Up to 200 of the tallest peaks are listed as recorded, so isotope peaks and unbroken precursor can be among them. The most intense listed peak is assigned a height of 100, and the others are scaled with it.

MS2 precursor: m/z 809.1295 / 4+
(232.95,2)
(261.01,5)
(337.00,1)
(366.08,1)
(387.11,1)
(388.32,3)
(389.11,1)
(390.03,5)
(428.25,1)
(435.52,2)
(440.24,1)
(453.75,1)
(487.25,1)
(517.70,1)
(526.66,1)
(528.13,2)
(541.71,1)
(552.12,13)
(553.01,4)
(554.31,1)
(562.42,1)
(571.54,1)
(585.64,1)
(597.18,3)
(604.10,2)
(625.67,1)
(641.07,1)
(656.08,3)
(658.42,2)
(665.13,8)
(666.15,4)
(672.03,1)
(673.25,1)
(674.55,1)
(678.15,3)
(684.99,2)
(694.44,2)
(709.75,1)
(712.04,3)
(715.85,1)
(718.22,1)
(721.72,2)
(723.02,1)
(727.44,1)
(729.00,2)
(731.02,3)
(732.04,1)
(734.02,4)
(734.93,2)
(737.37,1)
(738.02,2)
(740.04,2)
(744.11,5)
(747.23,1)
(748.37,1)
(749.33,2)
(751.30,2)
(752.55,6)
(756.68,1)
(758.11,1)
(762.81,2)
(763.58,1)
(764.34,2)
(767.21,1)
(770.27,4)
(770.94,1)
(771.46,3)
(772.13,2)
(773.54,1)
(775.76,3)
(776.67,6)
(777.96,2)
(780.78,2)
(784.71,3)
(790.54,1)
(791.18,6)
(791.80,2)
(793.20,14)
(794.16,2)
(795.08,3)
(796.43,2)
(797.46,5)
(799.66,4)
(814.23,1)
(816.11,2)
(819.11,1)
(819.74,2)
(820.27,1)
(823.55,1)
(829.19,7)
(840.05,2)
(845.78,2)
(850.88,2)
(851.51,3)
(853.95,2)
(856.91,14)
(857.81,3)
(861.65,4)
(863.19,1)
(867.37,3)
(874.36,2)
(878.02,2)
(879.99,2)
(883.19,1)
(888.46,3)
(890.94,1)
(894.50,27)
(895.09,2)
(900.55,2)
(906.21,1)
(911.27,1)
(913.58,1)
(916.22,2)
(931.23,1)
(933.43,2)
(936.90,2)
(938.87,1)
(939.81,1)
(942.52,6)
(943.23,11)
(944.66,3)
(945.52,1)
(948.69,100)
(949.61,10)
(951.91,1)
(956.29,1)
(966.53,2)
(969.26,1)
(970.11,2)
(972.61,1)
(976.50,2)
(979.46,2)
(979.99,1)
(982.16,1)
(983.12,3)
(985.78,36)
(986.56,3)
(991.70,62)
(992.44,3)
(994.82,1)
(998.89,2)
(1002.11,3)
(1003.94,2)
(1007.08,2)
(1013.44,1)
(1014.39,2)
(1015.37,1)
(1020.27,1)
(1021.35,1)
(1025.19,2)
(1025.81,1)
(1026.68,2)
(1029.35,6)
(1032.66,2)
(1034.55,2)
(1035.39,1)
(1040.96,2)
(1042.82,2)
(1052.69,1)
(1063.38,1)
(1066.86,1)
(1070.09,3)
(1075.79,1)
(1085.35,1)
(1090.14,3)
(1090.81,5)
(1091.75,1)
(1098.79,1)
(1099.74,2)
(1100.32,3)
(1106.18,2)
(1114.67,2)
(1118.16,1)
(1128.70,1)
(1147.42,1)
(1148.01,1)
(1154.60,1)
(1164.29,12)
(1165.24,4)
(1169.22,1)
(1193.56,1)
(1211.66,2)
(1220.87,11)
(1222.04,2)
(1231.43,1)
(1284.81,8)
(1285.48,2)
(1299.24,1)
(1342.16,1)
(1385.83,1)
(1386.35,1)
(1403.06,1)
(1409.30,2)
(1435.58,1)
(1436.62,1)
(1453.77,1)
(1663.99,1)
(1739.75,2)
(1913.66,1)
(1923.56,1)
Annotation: y5 552.12, y6 665.13, y7 793.20, y24+++ 948.69, y25+++ 991.70, b2 261.01, b3 390.03, b6 749.33, b18++ 1100.32, b19++ 1164.29, b20++ 1220.87, b21+++ 856.91, b22+++ 894.50, y25-H2O+++ 985.78, y5 isotope 553.01, y6 isotope 666.15, y7 isotope 794.16
Top hit: FLEPFDIDDHQQVHCPYDQLQIYANGK
Est. probability: 0.99
Other candidates: none in contention
PTMs: none | Theoretical neutral mass: 3232.4924 Da | Intensity explained: 47% | Bond coverage: 8 of 26 | Protein's organism: Homo sapiens

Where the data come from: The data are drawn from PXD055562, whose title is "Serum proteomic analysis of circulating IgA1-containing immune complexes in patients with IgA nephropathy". Organism: Homo sapiens. The peptides come from proteins digested with trypsin. Data were collected on LTQ Orbitrap Velos. MS2 resolution: low (0.5 m/z tolerance).